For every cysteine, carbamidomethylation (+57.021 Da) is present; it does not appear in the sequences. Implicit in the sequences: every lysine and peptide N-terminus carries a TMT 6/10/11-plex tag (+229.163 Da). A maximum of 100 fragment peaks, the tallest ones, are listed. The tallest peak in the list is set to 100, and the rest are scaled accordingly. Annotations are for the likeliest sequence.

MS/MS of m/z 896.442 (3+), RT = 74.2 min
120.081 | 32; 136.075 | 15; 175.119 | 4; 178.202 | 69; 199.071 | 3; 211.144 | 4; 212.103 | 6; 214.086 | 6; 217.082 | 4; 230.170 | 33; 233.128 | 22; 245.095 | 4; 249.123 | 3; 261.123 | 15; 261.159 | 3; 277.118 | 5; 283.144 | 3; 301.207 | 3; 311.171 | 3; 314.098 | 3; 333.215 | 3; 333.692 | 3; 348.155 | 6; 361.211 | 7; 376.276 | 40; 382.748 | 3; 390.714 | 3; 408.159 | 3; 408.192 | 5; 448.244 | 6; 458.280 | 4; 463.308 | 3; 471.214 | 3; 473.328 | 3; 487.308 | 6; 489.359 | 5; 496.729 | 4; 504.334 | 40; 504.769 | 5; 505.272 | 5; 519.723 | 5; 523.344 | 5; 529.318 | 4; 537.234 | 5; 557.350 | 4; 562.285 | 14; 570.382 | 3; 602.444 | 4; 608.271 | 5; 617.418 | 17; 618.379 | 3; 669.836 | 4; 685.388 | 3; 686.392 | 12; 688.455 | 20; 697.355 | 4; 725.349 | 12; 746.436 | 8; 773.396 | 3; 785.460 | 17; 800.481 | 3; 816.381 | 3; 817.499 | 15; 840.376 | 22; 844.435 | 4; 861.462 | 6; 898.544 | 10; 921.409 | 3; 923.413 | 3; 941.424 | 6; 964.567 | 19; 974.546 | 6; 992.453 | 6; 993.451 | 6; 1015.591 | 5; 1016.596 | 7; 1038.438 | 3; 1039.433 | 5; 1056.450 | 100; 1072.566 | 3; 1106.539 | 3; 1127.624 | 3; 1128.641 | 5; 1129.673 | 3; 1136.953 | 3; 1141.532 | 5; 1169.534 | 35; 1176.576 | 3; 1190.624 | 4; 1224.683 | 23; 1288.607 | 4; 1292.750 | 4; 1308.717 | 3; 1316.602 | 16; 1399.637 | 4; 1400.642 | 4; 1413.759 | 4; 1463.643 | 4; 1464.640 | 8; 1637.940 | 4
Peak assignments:
y1 +K	376.276
y2 +Q	504.334
y3 +I	617.418
y4 +A	688.455
y5 +E	817.499
y6 +F	964.567
y7 +Y	1127.624
y8 +P	1224.683
b1 +M	361.211
b2 +S	448.244
b3 +N	562.285
b4 +Y	725.349
b5 +D	840.376
b6 +T	941.424
b7 +D	1056.450
b8 +L	1169.534
b9 +F	1316.602
b10 +M(ox)	1463.643
y2-NH3	487.308
b6-H2O	923.413
b7-H2O	1038.438
b7-NH3	1039.433
b10-CH4SO	1399.637
a1	333.215
a4	697.355
a8	1141.532
a9	1288.607
internal DT-H2O	199.071
internal DT	217.082
internal PY-CO	233.128
internal M(ox)P	245.095
internal FE-CO	249.123
internal PY	261.123
internal LF	261.159
internal FE	277.118
internal FEA	348.155
internal M(ox)PY	408.159
internal LFM(ox)	408.192
internal PYFE	537.234
internal PYFEA	608.271
imm. F	120.081
imm. Y	136.075
tag ion	230.170
b10-CH4SO iso1	1400.642
Candidates:
- MSNYDTDLFM(ox)PYFEAIQK (prob. 99%)
Explained intensity: 65%
Backbone bonds with an ion: 17 of 17
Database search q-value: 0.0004
Protein match: Alanine--tRNA ligase, cytoplasmic (Aars1, Q8BGQ7)
Order taken from the database: none

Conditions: The sample analysed here came from Mus musculus. Liver lysed in 8 M urea/TEAB, digested with LysC and trypsin, TMT 10-plex labelled, basic pH reverse-phase fractionation into 24 fractions, each run 2 h on Easy nLC 1200 with Orbitrap Fusion Lumos, HCD MS2. Recorded for this sample: run type: fraction series; material: liver; genotype: Hlcs floxed; time: 24 h fasted; tmt mix: eGFP-injected control and iCre-injected Hlcs liver knockout; fraction: 8. Digested with trypsin. Instrument: Orbitrap Fusion Lumos; fragmentation: HCD.